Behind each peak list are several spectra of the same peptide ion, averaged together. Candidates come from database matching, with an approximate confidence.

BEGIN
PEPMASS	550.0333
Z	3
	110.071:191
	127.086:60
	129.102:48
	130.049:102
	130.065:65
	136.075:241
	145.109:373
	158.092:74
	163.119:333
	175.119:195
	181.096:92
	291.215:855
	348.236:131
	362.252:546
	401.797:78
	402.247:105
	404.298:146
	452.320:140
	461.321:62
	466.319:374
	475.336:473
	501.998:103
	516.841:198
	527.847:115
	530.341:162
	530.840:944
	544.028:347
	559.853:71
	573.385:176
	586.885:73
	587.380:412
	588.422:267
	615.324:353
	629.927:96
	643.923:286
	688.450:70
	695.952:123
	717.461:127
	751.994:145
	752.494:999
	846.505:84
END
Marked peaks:
| m/z | ion |
|---|---|
| 145.109 | intact tag |
| 291.215 | y1 |
| 362.252 | y2 |
| 401.797 | b3^2 |
| 402.247 | int(K[iTRAQ4plex]E) |
| 466.319 | b4^2 |
| 475.336 | y3 |
| 530.840 | b5^2 |
| 544.028 | precursor-H2O^3 |
| 559.853 | y7^2 |
| 587.380 | b6^2 |
| 588.422 | y4 |
| 643.923 | b7^2 |
| 695.952 | y8^2 |
| 717.461 | y5 |
| 846.505 | y6 |
Top candidate: [iTRAQ4plex]-LK[iTRAQ4plex]K[iTRAQ4plex]EEILAK[iTRAQ4plex]
Assignment confidence: near certain
Modified residues: an iTRAQ 4-plex tag on the N-terminus, an iTRAQ 4-plex tag on K2, an iTRAQ 4-plex tag on K3 and an iTRAQ 4-plex tag on K9
Backbone bonds with an ion: 8 of 8
Order taken from the database: none

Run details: The biological material was derived from Plasmodium falciparum. Ion dissociation was performed by HCD.